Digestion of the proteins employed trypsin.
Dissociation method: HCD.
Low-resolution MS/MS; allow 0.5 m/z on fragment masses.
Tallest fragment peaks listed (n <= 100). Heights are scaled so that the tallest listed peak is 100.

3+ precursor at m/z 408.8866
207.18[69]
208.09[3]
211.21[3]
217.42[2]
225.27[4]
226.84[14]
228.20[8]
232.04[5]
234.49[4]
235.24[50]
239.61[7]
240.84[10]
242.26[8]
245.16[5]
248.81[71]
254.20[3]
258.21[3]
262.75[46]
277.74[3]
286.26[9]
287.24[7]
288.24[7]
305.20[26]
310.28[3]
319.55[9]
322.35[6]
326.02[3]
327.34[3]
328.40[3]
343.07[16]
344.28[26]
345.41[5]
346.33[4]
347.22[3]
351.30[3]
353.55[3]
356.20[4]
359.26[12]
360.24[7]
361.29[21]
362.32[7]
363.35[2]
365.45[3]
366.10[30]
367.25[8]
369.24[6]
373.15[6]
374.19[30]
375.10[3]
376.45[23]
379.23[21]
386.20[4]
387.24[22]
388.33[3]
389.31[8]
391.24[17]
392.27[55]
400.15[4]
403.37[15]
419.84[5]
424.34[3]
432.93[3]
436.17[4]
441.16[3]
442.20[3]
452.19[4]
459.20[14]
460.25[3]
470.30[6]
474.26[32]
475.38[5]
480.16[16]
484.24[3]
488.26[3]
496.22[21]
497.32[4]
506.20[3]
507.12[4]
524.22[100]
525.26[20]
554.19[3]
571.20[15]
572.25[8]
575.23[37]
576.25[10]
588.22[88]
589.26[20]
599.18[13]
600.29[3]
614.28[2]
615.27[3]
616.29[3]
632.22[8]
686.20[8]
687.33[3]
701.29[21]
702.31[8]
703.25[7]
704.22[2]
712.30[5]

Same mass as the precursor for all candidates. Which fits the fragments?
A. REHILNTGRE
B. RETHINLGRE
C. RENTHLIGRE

Final answer: B, RETHINLGRE.

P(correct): 99%
Ion assignments:
mz,ion
262.75,b4²⁺
319.55,b5²⁺
359.26,a3
361.29,y3
362.32,y3 M+1
376.45,b6²⁺
387.24,b3
388.33,b3 M+1
474.26,y4
475.38,y4 M+1
524.22,b4
525.26,b4 M+1
588.22,y5
589.26,y5 M+1
701.29,y6
702.31,y6 M+1